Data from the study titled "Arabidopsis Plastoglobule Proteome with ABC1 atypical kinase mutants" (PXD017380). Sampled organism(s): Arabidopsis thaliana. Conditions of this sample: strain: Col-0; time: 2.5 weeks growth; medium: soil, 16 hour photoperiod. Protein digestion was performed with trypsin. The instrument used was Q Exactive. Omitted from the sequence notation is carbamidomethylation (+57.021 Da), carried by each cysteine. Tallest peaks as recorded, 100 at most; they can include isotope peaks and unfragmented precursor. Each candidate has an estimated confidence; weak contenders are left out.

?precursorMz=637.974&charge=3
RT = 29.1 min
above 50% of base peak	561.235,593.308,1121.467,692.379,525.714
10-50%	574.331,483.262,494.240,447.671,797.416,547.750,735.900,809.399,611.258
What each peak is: [(447.67, "b7^2+"), (494.24, "y4"), (525.71, "b9^2+"), (561.24, "b10^2+"), (593.31, "y5"), (692.38, "y6"), (1121.47, "b10")]
Plausible peptides: {"LM(ox)EHDHDVGAVVVGFDR": 0.75, "LMEH(ox)DHDVGAVVVGFDR": 0.10, "LMEHDH(ox)DVGAVVVGFDR": 0.10}